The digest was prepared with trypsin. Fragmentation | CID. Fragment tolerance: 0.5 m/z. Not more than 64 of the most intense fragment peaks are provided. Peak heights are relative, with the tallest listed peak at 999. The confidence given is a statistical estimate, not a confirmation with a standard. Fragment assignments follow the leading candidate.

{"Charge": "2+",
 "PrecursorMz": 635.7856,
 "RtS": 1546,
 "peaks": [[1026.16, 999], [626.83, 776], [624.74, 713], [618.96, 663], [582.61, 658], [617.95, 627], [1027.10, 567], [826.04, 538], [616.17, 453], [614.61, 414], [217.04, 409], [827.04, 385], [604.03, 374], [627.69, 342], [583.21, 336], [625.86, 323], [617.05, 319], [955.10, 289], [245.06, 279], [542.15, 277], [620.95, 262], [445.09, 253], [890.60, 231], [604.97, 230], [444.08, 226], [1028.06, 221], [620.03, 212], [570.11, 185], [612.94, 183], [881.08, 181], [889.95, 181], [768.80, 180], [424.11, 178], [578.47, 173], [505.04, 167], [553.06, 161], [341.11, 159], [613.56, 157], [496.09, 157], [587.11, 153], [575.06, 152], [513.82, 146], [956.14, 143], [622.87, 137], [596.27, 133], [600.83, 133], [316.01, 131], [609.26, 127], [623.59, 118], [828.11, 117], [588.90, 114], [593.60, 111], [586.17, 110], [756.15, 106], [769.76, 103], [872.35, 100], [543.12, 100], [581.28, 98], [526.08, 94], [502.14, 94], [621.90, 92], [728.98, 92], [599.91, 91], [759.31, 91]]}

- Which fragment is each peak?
  424.11 y3 +YNK, 553.06 y4 +E, 826.04 y7 +GES, 955.10 y8 +E, 1026.16 y9 +A, 570.11 y10(2+) +I, 245.06 b2 +MI, 316.01 b3 +A, 445.09 b4 +E, 502.14 b5 +G, 612.94 b6-H2O, 217.04 a2, 626.83 prec-H2O(2+), 956.14 y8 isotope, 1027.10 y9 isotope

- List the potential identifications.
  MIAEGESEYNK
Assignment confidence: secure, 99%

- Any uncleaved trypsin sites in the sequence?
  Missed sites: 0.

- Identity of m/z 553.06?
  m/z 553.06 is labelled y4, which refers to the last 4 residues (EYNK), charge 1+.

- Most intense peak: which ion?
  m/z 1026.16 is y9: the last 9 residues (AEGESEYNK), charge 1+.